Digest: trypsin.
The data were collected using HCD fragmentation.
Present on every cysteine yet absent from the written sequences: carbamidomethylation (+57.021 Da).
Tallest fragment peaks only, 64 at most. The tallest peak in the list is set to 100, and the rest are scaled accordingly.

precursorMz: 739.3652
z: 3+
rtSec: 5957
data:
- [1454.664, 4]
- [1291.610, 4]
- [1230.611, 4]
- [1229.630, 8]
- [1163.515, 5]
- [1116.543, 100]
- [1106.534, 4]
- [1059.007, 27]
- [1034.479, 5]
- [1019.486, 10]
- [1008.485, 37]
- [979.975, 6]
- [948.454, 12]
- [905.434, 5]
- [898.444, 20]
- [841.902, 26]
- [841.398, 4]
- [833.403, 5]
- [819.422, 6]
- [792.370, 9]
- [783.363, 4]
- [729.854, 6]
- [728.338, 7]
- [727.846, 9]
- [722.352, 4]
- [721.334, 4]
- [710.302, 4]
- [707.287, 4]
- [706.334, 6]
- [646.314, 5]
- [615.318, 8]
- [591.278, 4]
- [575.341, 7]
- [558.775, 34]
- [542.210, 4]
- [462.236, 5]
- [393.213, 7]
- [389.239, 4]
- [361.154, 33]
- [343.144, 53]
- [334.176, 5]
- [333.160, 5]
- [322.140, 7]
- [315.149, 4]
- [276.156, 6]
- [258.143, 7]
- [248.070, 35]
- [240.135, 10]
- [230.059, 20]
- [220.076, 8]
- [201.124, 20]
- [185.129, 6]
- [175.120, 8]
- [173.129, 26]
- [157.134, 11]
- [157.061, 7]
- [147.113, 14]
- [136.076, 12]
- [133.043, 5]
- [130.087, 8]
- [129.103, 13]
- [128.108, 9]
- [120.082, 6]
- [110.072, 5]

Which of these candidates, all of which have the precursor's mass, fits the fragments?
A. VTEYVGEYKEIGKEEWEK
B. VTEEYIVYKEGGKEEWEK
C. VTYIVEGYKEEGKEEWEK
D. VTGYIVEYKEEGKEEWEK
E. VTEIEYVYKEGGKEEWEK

Select D (VTGYIVEYKEEGKEEWEK). The counts of b and y ions that match are 8 for A, 8 for B, 14 for C, 18 for D and 8 for E.

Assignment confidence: firm
Annotated peaks:
y1 +K: 147.113
y2 +E: 276.156
y3 +W: 462.236
y4 +E: 591.278
y7 +GKE: 905.434
y8 +E: 1034.479
y9 +E: 1163.515
y10 +K: 1291.610
y10^2: 646.314
y11^2 +Y: 727.846
y12^2 +E: 792.370
y13^2 +V: 841.902
y14^2 +I: 898.444
y15^2 +Y: 979.975
y16^2 +G: 1008.485
y17^2 +T: 1059.007
b2 +VT: 201.124
b3 +G: 258.143
y1-H2O: 129.103
y1-NH3: 130.087
y12-H2O^2: 783.363
b3-H2O: 240.135
a2: 173.129
TGY internal: 322.140
GYI internal: 334.176
imm Y: 136.076
Likely interfering peptide: CSLPAEEDSVLEK [z=2] - b2 248.070, b3 361.154, y3 389.239, y5 575.341, y8 948.454, y9 1019.486, y10 1116.543, y11 1229.630